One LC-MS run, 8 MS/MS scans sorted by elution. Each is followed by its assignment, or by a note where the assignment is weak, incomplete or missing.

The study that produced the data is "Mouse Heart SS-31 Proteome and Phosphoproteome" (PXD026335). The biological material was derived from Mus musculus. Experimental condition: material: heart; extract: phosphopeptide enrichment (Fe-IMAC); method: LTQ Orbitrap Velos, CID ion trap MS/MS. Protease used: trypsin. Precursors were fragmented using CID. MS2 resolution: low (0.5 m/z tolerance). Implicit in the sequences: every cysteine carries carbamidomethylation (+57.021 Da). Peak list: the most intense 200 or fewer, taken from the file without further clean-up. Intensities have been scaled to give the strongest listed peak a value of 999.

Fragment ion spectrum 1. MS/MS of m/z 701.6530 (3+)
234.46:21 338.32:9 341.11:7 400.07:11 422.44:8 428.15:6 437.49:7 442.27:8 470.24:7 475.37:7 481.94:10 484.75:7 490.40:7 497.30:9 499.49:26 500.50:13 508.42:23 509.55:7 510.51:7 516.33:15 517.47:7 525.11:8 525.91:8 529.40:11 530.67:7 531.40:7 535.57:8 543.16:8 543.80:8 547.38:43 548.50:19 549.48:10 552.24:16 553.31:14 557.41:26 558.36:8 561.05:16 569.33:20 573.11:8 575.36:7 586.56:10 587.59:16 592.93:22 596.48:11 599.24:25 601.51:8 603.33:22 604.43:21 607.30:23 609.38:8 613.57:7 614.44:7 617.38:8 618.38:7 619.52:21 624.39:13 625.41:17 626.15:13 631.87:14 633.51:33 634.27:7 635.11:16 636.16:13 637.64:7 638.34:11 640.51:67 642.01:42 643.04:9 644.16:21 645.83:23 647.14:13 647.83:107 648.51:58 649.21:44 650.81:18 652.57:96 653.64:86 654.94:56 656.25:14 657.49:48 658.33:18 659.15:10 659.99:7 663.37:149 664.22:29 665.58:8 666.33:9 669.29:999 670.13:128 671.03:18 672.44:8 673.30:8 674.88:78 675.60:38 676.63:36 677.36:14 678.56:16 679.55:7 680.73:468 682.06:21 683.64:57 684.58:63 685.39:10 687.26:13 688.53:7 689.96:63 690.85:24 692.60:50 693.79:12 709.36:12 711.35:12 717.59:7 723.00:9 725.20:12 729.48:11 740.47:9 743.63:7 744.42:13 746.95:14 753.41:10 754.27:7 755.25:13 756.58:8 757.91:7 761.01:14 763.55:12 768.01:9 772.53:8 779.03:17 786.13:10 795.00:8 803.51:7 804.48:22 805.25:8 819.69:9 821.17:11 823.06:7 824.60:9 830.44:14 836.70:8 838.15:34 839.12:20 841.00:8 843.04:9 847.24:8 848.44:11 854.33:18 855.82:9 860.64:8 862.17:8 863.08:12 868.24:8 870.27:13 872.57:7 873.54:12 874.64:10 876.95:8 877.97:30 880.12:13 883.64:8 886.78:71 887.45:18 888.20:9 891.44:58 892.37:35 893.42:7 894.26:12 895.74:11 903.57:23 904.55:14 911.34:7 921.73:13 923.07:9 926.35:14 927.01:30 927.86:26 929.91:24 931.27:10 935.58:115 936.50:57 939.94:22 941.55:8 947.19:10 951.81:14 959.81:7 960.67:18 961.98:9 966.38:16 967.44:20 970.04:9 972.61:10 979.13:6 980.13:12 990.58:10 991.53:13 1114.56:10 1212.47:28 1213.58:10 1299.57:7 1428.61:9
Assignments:
- b9-H3PO4++, 508.42
- y5+, 547.38
- y5+ 13C, 548.50
- b9++, 557.41
- y10++, 569.33
- y11++, 633.51
- y6-H2O+, 657.49
- y6-H2O+ 13C, 658.33
- precursor-H3PO4+++, 669.29
- y6+, 675.60
- y7+, 804.48
- b16-H3PO4++, 886.78
- y8+, 891.44
- y8+ 13C, 892.37
- b17-H3PO4++, 929.91
- b16++, 935.58
- b10+, 1212.47
- b10+ 13C, 1213.58
Leading candidate: ALSRS[Phospho]NEQM[Oxidation]VSEKPSESK, probability 55%; alternatively ALS[Phospho]RSNEQM[Oxidation]VSEKPSESK, probability 45%
The doubt is over which residue is modified.

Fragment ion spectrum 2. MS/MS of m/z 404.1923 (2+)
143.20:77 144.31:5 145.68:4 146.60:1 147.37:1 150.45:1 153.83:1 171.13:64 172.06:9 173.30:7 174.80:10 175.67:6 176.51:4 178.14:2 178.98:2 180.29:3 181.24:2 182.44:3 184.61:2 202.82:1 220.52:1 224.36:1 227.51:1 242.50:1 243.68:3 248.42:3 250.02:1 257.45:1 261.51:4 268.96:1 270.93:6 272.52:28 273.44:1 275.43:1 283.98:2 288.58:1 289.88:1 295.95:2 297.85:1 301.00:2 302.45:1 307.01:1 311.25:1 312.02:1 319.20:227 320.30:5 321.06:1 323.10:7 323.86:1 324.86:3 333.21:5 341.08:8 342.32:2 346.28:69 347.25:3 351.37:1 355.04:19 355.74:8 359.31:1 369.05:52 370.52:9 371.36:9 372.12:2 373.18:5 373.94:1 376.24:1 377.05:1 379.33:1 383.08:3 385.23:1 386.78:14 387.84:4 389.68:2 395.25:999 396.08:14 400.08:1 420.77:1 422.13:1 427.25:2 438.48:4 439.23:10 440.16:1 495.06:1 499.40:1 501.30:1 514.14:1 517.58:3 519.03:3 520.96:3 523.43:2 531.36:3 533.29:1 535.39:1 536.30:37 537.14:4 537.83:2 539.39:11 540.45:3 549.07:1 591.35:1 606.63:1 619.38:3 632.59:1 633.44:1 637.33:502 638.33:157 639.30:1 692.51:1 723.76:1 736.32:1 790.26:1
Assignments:
- a2+, 143.20
- b2+, 171.13
- y5++, 319.20
- y6++, 369.05
- precursor-H2O++, 395.25
- y5+, 637.33
Leading candidate: AVTS[Phospho]PPR, probability 90%; alternatively AVT[Phospho]SPPR, probability 10%
The doubt is over which residue is modified.
PTMs: phosphorylation on S4 | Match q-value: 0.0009

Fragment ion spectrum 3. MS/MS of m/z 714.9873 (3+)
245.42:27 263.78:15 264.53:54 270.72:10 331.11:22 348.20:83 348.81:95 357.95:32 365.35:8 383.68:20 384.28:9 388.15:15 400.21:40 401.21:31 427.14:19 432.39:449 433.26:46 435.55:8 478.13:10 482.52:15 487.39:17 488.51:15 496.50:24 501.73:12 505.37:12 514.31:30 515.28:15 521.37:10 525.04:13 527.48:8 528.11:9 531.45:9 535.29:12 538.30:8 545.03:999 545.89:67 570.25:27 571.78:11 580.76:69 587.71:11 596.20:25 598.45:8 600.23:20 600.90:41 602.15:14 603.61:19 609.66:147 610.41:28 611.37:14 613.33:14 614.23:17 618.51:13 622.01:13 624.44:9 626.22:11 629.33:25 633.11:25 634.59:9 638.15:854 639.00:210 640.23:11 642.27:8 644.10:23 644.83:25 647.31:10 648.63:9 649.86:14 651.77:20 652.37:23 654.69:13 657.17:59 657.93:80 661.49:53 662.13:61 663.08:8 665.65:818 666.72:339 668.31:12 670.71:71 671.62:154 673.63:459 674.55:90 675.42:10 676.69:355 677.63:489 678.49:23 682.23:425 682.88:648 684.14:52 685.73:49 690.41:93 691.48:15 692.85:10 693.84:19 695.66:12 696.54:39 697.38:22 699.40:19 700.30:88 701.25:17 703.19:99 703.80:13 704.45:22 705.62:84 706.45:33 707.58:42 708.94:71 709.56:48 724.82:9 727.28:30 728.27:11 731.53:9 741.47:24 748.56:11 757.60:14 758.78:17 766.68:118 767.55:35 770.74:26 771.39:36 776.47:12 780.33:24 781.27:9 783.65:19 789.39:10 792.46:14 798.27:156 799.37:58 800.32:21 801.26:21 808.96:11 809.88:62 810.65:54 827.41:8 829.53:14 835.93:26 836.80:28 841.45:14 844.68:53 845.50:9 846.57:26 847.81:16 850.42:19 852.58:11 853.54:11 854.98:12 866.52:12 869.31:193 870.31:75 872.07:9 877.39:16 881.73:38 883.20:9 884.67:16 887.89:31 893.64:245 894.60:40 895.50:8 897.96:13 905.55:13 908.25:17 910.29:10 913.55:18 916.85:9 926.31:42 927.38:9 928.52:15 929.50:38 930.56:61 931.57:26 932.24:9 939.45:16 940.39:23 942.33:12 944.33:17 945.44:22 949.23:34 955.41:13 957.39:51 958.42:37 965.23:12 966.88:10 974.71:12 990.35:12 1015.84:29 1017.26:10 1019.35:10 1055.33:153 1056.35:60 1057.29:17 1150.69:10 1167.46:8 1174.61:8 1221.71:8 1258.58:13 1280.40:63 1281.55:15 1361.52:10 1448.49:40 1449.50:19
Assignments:
- y2+, 331.11
- y6++, 348.20
- y8++, 432.39
- b5-H3PO4+, 514.31
- y10++, 545.03
- y11++, 609.66
- y12++, 638.15
- y13++, 673.63
- y19+++, 677.63
- precursor-H3PO4+++, 682.23
- b7-H3PO4+, 700.30
- b7-H3PO4+ 13C, 701.25
- b6+, 727.28
- b6+ 13C, 728.27
- y15++ or y7+, 766.68
- b8-H3PO4+, 771.39
- b7-H2O+, 780.33
- b7-H2O+ 13C, 781.27
- b7+, 798.27
- b7+ 13C, 799.37
- y17-H3PO4++, 844.68
- y8-NH3+, 846.57
- b8+, 869.31
- b8+ 13C, 870.31
- y17++, 893.64
- b9+, 926.31
- b9+ 13C, 927.38
- b10-H3PO4+, 957.39
- b10-H3PO4+ 13C, 958.42
- b10+, 1055.33
- b10+ 13C, 1056.35
- b12+, 1280.40
- b12+ 13C, 1281.55
- b14+, 1448.49
- b14+ 13C, 1449.50
Leading candidate: [Acetyl]-ADES[Phospho]SDAAGEPQPAPAPVRR, probability 90%; alternatively [Acetyl]-ADESS[Phospho]DAAGEPQPAPAPVRR, probability 10%
The doubt is over which residue is modified.
PTMs: acetylation on the N-terminus and phosphorylation on S4 | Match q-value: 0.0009

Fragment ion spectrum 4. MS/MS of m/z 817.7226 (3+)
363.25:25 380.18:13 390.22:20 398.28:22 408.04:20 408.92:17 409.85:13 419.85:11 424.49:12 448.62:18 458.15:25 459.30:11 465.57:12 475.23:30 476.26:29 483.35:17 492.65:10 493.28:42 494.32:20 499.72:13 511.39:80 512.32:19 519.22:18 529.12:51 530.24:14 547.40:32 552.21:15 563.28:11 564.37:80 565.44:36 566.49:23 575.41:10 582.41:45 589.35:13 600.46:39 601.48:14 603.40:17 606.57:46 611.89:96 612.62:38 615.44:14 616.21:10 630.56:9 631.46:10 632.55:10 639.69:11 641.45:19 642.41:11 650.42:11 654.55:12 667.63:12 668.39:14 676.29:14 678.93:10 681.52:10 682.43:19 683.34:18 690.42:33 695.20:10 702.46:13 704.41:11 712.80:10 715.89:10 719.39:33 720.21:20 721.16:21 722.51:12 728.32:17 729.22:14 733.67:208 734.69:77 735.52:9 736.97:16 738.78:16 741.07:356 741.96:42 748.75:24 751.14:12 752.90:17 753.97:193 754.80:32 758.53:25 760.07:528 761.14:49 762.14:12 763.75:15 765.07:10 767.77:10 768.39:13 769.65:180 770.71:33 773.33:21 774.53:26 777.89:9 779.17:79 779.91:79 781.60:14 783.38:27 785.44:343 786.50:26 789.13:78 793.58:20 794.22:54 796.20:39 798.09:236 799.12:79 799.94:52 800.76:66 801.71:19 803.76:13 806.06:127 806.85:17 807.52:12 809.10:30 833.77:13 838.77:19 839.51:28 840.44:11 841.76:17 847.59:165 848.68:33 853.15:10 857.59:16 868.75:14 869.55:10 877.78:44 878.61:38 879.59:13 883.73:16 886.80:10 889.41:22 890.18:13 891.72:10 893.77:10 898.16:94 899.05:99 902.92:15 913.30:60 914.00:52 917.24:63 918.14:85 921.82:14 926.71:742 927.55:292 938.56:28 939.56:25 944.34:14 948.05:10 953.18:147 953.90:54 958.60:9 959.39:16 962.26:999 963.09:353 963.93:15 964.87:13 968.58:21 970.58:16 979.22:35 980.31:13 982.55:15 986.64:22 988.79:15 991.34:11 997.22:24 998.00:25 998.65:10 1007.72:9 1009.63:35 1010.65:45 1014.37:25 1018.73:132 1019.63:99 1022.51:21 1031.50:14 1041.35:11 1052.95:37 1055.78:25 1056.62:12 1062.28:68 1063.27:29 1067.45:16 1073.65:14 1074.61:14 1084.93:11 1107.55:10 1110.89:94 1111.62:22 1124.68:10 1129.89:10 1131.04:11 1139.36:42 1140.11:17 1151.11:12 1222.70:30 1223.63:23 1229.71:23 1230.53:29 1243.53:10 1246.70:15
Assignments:
- y11++, 611.89
- y7+, 719.39
- y13++, 733.67
- y21+++, 741.07
- y22+++, 760.07
- b16-H3PO4++, 769.65
- precursor-H3PO4+++, 785.44
- y14++, 798.09
- y15++, 847.59
- y16++, 898.16
- b19-H3PO4++ or y17-NH3++, 918.14
- y17++, 926.71
- y18-H2O++, 953.18
- y18++, 962.26
- y19++, 1018.73
- y21++ or b22++, 1110.89
- b13+, 1229.71
Leading candidate: SSGPSLAGTVESRPQT[Phospho]PLSEASGR, probability 95%
PTMs: phosphorylation on T16

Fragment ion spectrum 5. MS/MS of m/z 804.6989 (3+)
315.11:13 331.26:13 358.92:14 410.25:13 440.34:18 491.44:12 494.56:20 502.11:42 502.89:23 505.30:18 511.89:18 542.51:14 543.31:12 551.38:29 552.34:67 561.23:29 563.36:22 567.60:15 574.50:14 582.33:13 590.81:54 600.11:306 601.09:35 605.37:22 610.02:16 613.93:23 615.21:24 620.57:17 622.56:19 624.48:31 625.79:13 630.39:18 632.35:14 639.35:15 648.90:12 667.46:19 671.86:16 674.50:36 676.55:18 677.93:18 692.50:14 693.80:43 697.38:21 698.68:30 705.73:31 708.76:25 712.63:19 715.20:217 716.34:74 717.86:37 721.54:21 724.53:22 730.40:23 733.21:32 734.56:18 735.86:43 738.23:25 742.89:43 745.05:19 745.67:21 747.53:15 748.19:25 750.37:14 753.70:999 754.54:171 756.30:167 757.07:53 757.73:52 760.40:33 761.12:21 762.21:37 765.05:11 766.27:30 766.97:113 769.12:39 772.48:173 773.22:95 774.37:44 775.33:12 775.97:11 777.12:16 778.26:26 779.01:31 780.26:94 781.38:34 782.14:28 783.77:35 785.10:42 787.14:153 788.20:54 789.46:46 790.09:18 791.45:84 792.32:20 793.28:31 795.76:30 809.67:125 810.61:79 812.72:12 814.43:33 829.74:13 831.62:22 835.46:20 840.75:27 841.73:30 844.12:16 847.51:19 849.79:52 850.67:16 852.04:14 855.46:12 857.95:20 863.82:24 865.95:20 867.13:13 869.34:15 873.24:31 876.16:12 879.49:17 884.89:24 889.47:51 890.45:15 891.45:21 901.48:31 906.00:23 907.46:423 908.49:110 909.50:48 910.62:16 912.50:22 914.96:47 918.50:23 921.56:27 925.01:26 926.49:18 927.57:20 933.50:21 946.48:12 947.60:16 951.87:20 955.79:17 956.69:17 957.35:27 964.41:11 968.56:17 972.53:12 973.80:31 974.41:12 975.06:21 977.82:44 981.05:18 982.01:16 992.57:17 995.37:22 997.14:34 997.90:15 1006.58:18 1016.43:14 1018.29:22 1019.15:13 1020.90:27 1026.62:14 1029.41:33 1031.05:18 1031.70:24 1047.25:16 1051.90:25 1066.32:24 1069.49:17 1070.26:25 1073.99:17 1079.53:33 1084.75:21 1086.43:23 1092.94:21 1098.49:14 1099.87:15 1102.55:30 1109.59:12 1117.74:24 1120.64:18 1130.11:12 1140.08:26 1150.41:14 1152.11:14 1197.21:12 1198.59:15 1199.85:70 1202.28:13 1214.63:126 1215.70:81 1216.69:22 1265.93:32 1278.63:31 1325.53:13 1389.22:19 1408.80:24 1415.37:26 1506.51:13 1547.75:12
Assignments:
- y4+, 552.34
- y10++ or b5+, 600.11
- y5+, 715.20
- y5+ 13C, 716.34
- y13++, 753.70
- b14++, 756.30
- precursor-H3PO4+++, 772.48
- y14++ or b8-H3PO4+, 809.67
- y6+, 814.43
- y7+, 901.48
- b8+, 907.46
- b8+ 13C, 908.49
- b11+, 1214.63
- b11+ 13C, 1215.70
- y12+, 1408.80
Leading candidate: SLAM[Oxidation]T[Phospho]PPLPPLPEASVYDM[Oxidation]DR, probability 60%; alternatively S[Phospho]LAM[Oxidation]TPPLPPLPEASVYDM[Oxidation]DR, probability 40%
The doubt is over which residue is modified.

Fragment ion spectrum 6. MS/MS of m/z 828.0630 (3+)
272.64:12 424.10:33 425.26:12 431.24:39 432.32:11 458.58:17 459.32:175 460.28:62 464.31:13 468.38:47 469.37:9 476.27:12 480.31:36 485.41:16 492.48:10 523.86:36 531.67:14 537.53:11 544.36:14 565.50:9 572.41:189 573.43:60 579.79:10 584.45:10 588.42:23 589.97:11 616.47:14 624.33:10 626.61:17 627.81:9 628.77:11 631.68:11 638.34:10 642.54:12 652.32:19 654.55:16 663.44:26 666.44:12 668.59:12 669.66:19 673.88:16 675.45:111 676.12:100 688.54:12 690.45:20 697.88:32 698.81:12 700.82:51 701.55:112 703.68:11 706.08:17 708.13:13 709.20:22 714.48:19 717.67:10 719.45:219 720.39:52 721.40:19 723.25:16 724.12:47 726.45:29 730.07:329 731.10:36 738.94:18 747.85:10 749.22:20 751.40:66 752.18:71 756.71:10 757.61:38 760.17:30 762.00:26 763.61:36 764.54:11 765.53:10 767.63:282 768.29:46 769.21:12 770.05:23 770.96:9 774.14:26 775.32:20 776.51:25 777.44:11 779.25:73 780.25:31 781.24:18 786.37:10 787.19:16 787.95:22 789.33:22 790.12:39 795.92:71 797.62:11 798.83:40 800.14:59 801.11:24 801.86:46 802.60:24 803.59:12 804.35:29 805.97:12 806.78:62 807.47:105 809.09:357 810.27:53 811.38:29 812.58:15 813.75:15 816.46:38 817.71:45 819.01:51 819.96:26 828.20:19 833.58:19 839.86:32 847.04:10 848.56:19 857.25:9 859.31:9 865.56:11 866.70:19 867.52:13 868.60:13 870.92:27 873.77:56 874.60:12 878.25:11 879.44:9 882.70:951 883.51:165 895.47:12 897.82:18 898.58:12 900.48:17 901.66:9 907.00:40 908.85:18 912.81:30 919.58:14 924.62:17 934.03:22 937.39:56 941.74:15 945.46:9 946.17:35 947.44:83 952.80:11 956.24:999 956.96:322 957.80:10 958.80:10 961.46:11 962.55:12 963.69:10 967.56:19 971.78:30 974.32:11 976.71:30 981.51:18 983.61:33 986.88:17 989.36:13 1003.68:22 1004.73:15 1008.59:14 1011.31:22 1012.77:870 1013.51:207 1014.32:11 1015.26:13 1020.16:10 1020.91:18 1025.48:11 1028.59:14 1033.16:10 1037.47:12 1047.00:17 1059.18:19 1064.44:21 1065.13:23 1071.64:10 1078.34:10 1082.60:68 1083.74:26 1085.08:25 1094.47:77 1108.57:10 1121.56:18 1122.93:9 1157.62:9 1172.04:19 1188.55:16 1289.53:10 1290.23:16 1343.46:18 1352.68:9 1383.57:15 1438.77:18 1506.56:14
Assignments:
- b4+, 459.32
- b4+ 13C, 460.28
- y4+, 468.38
- y4+ 13C, 469.37
- b5+, 572.41
- b5+ 13C, 573.43
- y10++, 588.42
- y17+++, 675.45
- b6+, 719.45
- b6+ 13C, 720.39
- y18+++, 730.07
- y14-H3PO4++, 760.17
- y6+, 763.61
- y19+++, 767.63
- y14++, 809.09
- y15++, 882.70
- y16-H3PO4++, 907.00
- y16++, 956.24
- y17++, 1012.77
- b9+, 1082.60
- b9+ 13C, 1083.74
Leading candidate: [Gln->pyro-Glu]-QALYLM[Oxidation]FDTPQESPVKS[Phospho]PPVR, probability 85%; alternatively [Gln->pyro-Glu]-QALYLM[Oxidation]FDTPQES[Phospho]PVKSPPVR, probability 15%
The doubt is over which residue is modified.
PTMs: cyclisation to pyroglutamate on the N-terminus, oxidation on M6 and phosphorylation on S17 | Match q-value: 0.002

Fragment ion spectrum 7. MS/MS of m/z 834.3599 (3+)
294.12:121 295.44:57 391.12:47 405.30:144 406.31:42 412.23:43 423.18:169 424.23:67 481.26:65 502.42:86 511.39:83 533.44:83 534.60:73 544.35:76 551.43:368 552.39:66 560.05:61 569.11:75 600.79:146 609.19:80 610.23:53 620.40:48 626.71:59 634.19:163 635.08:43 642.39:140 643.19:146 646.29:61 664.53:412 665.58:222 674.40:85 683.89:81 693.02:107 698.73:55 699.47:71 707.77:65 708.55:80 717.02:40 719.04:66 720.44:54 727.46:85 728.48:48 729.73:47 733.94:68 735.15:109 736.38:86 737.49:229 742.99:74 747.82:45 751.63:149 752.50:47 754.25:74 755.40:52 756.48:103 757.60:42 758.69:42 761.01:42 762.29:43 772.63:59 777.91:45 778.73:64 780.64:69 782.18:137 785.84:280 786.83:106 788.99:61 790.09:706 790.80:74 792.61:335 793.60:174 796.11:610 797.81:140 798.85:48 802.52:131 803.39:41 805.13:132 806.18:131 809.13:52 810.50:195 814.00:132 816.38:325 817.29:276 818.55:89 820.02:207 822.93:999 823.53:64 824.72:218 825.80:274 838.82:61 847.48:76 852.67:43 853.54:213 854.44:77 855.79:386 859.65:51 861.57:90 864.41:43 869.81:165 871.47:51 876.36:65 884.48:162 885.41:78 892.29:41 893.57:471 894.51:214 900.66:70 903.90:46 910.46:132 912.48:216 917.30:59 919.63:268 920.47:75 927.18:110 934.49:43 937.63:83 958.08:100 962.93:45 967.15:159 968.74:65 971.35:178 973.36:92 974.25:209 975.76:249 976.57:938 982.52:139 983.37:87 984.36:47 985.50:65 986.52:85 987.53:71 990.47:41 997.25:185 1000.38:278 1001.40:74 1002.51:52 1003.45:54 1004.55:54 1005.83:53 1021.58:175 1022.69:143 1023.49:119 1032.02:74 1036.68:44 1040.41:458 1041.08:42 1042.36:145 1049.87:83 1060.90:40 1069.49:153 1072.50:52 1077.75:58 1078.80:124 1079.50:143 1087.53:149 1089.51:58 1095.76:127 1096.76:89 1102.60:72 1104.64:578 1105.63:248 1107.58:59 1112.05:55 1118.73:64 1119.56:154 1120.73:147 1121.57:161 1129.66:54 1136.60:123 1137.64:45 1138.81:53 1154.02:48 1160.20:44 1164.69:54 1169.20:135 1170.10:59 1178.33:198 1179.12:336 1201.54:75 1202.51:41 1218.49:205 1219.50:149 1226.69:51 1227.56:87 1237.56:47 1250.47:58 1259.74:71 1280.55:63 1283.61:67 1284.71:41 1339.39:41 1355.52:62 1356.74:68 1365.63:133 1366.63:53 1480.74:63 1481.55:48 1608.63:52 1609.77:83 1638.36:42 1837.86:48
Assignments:
- y3-H2O+, 405.30
- y8++, 511.39
- y4-H2O+, 533.44
- b11++, 544.35
- y4+, 551.43
- y4+ 13C, 552.39
- y5+, 664.53
- y5+ 13C, 665.58
- b13-H2O++, 674.40
- y12++, 751.63
- y6+, 792.61
- y6+ 13C, 793.60
- b15-H2O++, 796.11
- b15++, 805.13
- b9+, 853.54
- b9+ 13C, 854.44
- b16++, 855.79
- y7+, 893.57
- y7+ 13C, 894.51
- b17-H2O++, 910.46
- b17++, 919.63
- b18-H3PO4++, 927.18
- b10-H2O+, 982.52
- b10-H2O+ 13C, 983.37
- y8+, 1021.58
- y8+ 13C, 1022.69
- b19++, 1040.41
- b11-H2O+, 1069.49
- b11+, 1087.53
- b20-H2O++, 1095.76
- y19-H3PO4++, 1102.60
- b20++, 1104.64
- y9+, 1136.60
- y9+ 13C, 1137.64
- b21-H2O++, 1169.20
- b21++ or y20-H2O++, 1178.33
- b12+, 1218.49
- b12+ 13C, 1219.50
- b13+, 1365.63
- b13+ 13C, 1366.63
- b14+, 1480.74
- b14+ 13C, 1481.55
- b15+, 1608.63
- b17+, 1837.86
Leading candidate: AGAEGS[Phospho]SNVFSMFDQTQIQEFK, probability 60%; alternatively AGAEGSS[Phospho]NVFSMFDQTQIQEFK, probability 35%
The doubt is over which residue is modified.

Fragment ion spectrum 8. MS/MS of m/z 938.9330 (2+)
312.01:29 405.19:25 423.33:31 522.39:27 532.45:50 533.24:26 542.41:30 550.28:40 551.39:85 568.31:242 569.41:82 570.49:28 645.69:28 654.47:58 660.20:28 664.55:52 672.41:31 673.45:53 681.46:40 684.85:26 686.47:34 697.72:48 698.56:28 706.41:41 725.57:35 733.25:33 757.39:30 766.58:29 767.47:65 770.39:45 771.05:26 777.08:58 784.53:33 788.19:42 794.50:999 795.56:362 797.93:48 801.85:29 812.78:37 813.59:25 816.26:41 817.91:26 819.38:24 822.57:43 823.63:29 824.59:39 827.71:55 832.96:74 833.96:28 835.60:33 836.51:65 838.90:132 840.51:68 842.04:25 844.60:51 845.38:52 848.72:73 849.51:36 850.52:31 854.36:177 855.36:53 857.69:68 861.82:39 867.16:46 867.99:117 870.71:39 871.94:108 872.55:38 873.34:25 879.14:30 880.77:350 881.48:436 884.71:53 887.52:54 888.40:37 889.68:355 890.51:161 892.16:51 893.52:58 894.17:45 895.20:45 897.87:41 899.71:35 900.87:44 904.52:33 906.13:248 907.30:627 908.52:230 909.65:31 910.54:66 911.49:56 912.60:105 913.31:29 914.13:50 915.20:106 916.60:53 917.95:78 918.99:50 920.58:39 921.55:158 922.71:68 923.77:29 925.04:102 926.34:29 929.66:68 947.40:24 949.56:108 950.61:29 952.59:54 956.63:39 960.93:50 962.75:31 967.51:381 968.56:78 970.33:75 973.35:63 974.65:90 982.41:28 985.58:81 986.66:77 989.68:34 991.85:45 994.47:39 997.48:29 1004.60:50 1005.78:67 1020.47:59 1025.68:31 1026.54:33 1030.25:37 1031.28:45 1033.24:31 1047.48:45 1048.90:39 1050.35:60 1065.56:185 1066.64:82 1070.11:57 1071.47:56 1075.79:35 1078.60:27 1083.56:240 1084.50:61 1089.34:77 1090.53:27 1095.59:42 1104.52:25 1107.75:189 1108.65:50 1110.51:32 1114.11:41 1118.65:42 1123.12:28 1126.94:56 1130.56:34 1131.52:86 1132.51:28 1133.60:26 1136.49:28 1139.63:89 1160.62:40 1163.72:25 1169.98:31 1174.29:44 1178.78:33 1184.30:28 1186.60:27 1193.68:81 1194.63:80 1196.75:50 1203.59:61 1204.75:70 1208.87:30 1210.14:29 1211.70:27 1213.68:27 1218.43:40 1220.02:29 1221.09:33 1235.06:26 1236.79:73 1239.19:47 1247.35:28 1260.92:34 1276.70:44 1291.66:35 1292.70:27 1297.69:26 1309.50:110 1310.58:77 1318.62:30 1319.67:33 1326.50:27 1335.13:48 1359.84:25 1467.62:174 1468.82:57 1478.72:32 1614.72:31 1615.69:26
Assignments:
- y5+, 568.31
- y5+ 13C, 569.41
- b6-H3PO4+, 672.41
- b6+, 770.39
- y7+, 794.50
- y7+ 13C, 795.56
- y14++, 838.90
- b8-H3PO4+, 872.55
- precursor-H3PO4++, 889.68
- y8+, 907.30
- b9-H3PO4+, 985.58
- b9-H2O+, 1065.56
- b9-H2O+ 13C, 1066.64
- b9+, 1083.56
- b9+ 13C, 1084.50
- y10+, 1107.75
- y10+ 13C, 1108.65
- b11-H3PO4+, 1211.70
- b11+, 1309.50
- b11+ 13C, 1310.58
- b14+, 1614.72
- b14+ 13C, 1615.69
Leading candidate: LSSS[Phospho]WESLLPEPAHPF, probability 55%; alternatively LSS[Phospho]SWESLLPEPAHPF, probability 30%; alternatively LS[Phospho]SSWESLLPEPAHPF, probability 10%
The doubt is over which residue is modified.